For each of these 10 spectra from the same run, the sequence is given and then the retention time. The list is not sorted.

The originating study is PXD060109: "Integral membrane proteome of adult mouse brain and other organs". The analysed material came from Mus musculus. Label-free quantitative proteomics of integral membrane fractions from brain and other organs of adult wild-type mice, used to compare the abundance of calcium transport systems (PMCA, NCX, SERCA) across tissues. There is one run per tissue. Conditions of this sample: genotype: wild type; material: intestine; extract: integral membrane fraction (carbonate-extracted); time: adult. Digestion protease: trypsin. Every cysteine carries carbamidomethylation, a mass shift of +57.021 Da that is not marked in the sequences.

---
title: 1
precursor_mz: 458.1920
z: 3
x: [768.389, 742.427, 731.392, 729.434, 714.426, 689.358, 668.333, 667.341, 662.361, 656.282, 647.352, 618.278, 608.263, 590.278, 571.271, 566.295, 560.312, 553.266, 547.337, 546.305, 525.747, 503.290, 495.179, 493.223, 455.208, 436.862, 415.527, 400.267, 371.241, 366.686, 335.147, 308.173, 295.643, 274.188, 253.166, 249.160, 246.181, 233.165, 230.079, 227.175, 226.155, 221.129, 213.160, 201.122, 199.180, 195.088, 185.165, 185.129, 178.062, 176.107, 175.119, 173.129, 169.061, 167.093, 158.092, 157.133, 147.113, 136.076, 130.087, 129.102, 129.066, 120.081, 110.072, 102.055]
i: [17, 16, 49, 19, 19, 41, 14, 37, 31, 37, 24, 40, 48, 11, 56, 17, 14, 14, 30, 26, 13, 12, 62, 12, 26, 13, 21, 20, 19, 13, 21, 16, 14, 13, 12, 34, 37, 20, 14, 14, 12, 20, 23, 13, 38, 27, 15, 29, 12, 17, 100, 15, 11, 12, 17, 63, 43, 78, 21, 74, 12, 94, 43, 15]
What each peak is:
175.119 → y1
136.076 → imm. Y
495.179 → y3
608.263 → y4
110.072 → imm. H
618.278 → b5
195.088 → b2
455.208 → b4
335.147 → y2
158.092 → y1-NH3
308.173 → b3
436.862 → parent-CH4SO 3+
167.093 → a2
590.278 → a5
Best match: GHLM(+15.99)YM(+15.99)LCCR
Match confidence: high
Elution time: 54.5 minutes

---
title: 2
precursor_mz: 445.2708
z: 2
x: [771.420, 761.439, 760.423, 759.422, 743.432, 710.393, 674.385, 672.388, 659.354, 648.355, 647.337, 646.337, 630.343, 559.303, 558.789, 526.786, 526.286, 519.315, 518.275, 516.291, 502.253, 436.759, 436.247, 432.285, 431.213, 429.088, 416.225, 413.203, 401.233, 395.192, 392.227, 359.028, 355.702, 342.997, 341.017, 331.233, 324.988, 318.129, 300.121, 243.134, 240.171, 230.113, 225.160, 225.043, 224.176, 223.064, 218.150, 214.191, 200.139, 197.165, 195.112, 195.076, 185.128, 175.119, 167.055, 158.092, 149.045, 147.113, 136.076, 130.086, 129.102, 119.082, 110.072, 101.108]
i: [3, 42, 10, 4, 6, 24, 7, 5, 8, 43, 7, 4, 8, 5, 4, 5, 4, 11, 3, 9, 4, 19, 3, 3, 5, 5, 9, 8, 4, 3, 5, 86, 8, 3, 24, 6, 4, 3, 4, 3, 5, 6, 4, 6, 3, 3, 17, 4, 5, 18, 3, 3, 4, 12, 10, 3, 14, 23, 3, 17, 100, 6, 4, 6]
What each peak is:
129.102 → y1-H2O
648.355 → y6
761.439 → y7
147.113 → y1
436.759 → parent-NH3 2+
218.150 → y2
130.086 → y1-NH3
519.315 → y5
630.343 → y6-H2O
743.432 → b7
331.233 → y3
101.108 → a1
559.303 → b5
431.213 → internal IEST
200.139 → y2-H2O
672.388 → b6
300.121 → internal EST-H2O
225.160 → b2-NH3
214.191 → a2
318.129 → internal EST
432.285 → y4
224.176 → b2-H2O
Best match: KIESTLAK
Match confidence: high
Elution time: 26.0 minutes

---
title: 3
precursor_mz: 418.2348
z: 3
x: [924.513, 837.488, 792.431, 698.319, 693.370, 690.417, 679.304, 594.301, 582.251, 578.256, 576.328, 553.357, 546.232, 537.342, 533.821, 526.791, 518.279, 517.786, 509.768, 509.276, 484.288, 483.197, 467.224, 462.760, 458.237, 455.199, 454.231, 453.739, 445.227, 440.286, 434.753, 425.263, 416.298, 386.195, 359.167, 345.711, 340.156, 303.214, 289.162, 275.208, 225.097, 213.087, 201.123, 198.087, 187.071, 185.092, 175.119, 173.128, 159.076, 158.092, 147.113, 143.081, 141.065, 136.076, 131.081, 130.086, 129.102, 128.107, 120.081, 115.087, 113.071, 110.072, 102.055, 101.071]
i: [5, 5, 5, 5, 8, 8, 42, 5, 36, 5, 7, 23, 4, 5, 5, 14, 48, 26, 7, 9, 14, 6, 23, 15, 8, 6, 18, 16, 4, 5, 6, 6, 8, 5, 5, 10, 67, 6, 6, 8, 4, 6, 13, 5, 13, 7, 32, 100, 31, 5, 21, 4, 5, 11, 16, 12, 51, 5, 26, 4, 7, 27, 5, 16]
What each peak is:
173.128 → a2
129.102 → y1-H2O
518.279 → y8-NH3 2+
110.072 → imm. H
120.081 → imm. F
517.786 → y8-H2O 2+
553.357 → y4
147.113 → y1
101.071 → imm. Q
462.760 → y7 2+
526.791 → y8 2+
201.123 → b2
130.086 → y1-NH3
345.711 → y5 2+
416.298 → y3
690.417 → y5
576.328 → y9 2+
303.214 → y2
924.513 → y7
837.488 → y6
Best match: TVQSFHHLRK
Match confidence: high
Elution time: 23.8 minutes

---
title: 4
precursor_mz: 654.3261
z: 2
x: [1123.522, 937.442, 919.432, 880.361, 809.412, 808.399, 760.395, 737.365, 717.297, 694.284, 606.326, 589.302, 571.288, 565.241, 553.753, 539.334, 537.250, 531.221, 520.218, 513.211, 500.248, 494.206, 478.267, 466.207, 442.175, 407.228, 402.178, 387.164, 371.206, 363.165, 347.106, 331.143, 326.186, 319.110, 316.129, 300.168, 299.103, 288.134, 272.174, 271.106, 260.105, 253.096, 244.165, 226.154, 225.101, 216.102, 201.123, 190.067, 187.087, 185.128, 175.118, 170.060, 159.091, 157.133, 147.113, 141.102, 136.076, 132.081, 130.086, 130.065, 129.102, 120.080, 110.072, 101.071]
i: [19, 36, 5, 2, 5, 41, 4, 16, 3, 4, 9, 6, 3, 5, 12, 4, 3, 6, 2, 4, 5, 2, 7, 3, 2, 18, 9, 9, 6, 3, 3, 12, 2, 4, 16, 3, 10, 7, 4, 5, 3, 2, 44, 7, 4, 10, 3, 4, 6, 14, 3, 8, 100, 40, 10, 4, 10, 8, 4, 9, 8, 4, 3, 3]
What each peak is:
159.091 → imm. W
244.165 → y2
808.399 → y7
157.133 → a2
937.442 → y8
1123.522 → y9
407.228 → y3
737.365 → y6
316.129 → internal WE
185.128 → b2
331.143 → internal AMQ
553.753 → y9-NH3 2+
136.076 → imm. Y
147.113 → y1
606.326 → y5
402.178 → internal AMQA
387.164 → internal WEA
129.102 → y1-H2O
478.267 → y4
226.154 → y2-H2O
288.134 → internal WE-CO
371.206 → b3
589.302 → y5-NH3
500.248 → b4
919.432 → y8-H2O
130.086 → y1-NH3
272.174 → internal LW-CO
363.165 → internal QAY
300.168 → internal LW
260.105 → internal MQ
101.071 → imm. Q
571.288 → b5
494.206 → internal MQAY
Best match: ALWEAMQAYPK
Match confidence: high
Elution time: 99.6 minutes

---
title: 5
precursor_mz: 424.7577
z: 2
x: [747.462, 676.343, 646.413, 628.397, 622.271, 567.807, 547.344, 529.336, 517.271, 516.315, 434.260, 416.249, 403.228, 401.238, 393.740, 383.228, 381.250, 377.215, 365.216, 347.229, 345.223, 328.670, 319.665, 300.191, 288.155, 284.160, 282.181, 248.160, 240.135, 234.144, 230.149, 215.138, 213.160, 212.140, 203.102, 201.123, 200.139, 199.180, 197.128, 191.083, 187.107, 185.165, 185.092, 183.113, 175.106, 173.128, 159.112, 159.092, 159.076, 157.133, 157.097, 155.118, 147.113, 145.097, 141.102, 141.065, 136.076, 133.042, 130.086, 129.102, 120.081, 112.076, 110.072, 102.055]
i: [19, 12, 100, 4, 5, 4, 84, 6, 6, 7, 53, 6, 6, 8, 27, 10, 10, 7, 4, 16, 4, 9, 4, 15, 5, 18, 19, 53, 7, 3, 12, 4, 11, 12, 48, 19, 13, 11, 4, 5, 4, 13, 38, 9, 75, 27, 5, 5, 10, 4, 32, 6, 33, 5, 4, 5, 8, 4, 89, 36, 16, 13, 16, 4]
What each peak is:
646.413 → y6
130.086 → y1-NH3
547.344 → y5
175.106 → a2
434.260 → y4
248.160 → y2
203.102 → b2
185.092 → b2-H2O
129.102 → y1-H2O
147.113 → y1
173.128 → internal TV-CO
201.123 → internal TV
747.462 → y7
282.181 → internal VLS-H2O
284.160 → b3-H2O
347.229 → y3
300.191 → internal VLS
185.165 → internal VL-CO
230.149 → y2-H2O
213.160 → internal VL
183.113 → internal TV-H2O
401.238 → internal TVLS
529.336 → y5-H2O
416.249 → parent-NH3 2+
288.155 → internal SVT
159.112 → internal SV-CO
628.397 → y6-H2O
187.107 → internal SV
Best match: TTVLSVTK
Match confidence: high
Elution time: 48.6 minutes

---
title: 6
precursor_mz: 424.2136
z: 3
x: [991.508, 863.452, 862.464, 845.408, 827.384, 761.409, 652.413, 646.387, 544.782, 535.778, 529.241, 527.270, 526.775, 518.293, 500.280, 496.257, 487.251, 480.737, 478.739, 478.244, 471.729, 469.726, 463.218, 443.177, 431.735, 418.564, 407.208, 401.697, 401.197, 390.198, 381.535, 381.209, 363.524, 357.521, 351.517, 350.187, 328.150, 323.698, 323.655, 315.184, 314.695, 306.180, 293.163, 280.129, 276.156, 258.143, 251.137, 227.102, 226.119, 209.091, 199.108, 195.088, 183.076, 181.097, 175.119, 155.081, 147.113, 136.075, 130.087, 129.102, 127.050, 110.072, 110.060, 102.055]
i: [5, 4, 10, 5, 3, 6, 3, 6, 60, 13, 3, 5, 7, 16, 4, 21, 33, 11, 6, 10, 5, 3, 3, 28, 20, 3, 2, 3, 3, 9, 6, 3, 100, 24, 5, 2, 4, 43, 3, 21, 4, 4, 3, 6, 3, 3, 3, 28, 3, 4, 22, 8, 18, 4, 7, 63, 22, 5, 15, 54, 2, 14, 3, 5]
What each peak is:
363.524 → y9 3+
155.081 → a2
544.782 → y9 2+
129.102 → y1-H2O
323.698 → y5 2+
487.251 → y8-H2O 2+
443.177 → internal PETD
227.102 → internal PE
199.108 → internal PE-CO
147.113 → y1
496.257 → y8 2+
315.184 → y5-NH3 2+
431.735 → y7 2+
183.076 → b2
518.293 → y4
130.087 → y1-NH3
535.778 → y9-H2O 2+
862.464 → y7
390.198 → y3
646.387 → y5
761.409 → y6
280.129 → b3
991.508 → y8
102.055 → imm. E
328.150 → internal PET
314.695 → y5-H2O 2+
209.091 → internal PE-H2O
500.280 → y4-H2O
251.137 → y4-NH3 2+
276.156 → y2
258.143 → y2-H2O
381.209 → y6 2+
Best match: (-17.03)-QAPETDKKNEK
Match confidence: high
Elution time: 15.3 minutes

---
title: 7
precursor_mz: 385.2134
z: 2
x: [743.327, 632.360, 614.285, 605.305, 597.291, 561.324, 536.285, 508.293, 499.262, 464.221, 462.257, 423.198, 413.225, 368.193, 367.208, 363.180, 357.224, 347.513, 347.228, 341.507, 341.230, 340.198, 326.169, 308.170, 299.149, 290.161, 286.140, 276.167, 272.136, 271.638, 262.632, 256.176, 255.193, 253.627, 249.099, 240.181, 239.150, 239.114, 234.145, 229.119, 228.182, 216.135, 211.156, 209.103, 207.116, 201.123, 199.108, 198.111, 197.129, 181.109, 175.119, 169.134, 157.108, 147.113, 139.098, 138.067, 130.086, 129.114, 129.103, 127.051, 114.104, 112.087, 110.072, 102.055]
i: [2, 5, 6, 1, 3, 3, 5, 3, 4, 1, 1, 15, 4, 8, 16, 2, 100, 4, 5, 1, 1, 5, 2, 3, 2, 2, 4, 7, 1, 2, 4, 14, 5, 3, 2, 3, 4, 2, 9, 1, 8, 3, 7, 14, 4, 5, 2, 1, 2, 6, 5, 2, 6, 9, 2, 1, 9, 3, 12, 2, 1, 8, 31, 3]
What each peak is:
110.072 → imm. H
423.198 → b4
209.103 → b2
129.103 → y1-H2O
234.145 → y2
147.113 → y1
130.086 → y1-NH3
181.109 → a2
632.360 → y6
347.228 → y3
536.285 → b5
286.140 → internal AVD
216.135 → y2-H2O
561.324 → y5
308.170 → b3
290.161 → b3-H2O
605.305 → b6-H2O
462.257 → y4
Best match: HAVDISK
Match confidence: high
Elution time: 20.6 minutes

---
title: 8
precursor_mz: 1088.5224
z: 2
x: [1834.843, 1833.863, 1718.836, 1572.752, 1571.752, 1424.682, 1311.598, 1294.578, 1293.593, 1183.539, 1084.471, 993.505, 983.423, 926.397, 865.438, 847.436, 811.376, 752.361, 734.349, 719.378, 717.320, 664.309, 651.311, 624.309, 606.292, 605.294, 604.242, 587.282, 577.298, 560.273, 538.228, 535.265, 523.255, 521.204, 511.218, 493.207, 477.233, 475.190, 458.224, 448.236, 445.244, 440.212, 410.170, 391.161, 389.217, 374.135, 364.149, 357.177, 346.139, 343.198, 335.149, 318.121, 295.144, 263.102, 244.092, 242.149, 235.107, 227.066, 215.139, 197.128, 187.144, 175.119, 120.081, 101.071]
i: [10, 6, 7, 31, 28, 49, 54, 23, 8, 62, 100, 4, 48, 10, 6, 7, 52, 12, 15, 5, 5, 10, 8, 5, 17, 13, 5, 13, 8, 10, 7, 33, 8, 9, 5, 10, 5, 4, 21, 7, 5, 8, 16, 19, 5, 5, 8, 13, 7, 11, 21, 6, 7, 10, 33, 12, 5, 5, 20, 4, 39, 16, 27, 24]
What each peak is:
1084.471 → y9
1183.539 → y10
1311.598 → y11
811.376 → y6
1424.682 → y12
983.423 → y8
187.144 → a2
535.265 → y4
244.092 → internal QD
1572.752 → y13 isotope
1571.752 → y13
120.081 → imm. F
101.071 → imm. Q
1294.578 → y11-NH3
458.224 → b4
335.149 → y2
215.139 → b2
391.161 → internal QDF
175.119 → y1
410.170 → internal DFF
734.349 → b6-H2O
587.282 → b5-H2O
605.294 → b5
357.177 → internal LQD
752.361 → b6
242.149 → internal LQ
343.198 → b3
263.102 → internal DF
926.397 → y7
664.309 → y5
440.212 → b4-H2O
523.255 → internal DFFL
577.298 → a5
364.149 → internal FES
1293.593 → y11-H2O
295.144 → internal FF
538.228 → internal QDFF
346.139 → internal FES-H2O
448.236 → y3
847.436 → b7-H2O
318.121 → y2-NH3
865.438 → b7
389.217 → internal FLQ
235.107 → internal DF-CO
477.233 → internal FESI
993.505 → b8
197.128 → b2-H2O
Best match: TLQDFFLQVTGDFESICR
Match confidence: high
Elution time: 144.5 minutes

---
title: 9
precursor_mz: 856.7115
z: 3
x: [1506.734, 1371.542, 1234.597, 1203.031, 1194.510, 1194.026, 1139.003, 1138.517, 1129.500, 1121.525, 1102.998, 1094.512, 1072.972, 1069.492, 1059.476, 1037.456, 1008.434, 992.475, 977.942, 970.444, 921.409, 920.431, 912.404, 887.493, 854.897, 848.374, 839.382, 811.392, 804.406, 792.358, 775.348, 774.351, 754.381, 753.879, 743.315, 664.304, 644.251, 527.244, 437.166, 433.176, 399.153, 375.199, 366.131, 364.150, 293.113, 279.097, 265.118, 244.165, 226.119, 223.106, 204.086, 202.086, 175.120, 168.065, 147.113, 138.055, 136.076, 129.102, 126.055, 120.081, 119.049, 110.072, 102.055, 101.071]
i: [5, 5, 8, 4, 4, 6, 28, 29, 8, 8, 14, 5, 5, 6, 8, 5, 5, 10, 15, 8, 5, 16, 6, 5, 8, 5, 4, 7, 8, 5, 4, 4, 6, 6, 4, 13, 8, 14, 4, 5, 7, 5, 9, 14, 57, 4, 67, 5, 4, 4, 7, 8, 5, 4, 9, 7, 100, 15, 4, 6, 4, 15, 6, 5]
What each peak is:
136.076 → imm. Y
265.118 → a2
293.113 → b2
1138.517 → y20 2+
920.431 → y16 2+
977.942 → y17 2+
110.072 → imm. H
527.244 → y4
1102.998 → y19 2+
364.150 → b3
664.304 → y5
992.475 → y8
366.131 → internal SYD
1059.476 → y18 2+
1129.500 → y20-H2O 2+
854.897 → y15 2+
1121.525 → y9
1234.597 → y10
811.392 → y14 2+
1194.026 → y21-H2O 2+
754.381 → y13 2+ isotope
102.055 → imm. E
753.879 → y13 2+
433.176 → b4-H2O
792.358 → y6
1506.734 → y13
101.071 → imm. Q
1194.510 → y21-NH3 2+
1203.031 → y21 2+
437.166 → internal ASYD
774.351 → y6-H2O
279.097 → internal YD
Best match: YEASYDMSDSGKLESLQHHEEL
Match confidence: high
Elution time: 88.0 minutes

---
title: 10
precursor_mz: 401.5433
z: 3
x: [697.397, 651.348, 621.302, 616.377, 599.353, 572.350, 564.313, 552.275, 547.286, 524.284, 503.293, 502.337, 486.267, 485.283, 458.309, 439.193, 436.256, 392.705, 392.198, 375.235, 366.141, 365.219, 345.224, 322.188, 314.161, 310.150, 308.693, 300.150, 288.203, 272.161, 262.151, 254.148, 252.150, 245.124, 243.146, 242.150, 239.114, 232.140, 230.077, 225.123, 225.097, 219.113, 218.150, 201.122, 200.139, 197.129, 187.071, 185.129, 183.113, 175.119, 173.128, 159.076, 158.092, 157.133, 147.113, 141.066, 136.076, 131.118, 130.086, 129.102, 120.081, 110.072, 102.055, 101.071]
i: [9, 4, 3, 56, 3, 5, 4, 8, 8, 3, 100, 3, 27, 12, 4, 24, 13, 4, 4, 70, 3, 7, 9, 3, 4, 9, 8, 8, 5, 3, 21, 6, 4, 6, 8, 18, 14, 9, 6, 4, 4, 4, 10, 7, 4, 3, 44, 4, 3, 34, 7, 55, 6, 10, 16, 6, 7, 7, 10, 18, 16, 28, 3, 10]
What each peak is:
110.072 → imm. H
439.193 → b4
129.102 → y1-H2O
120.081 → imm. F
147.113 → y1
239.114 → b2
436.256 → y4
130.086 → y1-NH3
218.150 → y2
101.071 → imm. Q
310.150 → b3
547.286 → y5-NH3
552.275 → b5
201.122 → y2-NH3
365.219 → y3
564.313 → y5
651.348 → y6
200.139 → y2-H2O
524.284 → a5
183.113 → y3 2+
621.302 → b6-H2O
102.055 → imm. E
Best match: THAEISQAFAK
Match confidence: high
Elution time: 48.7 minutes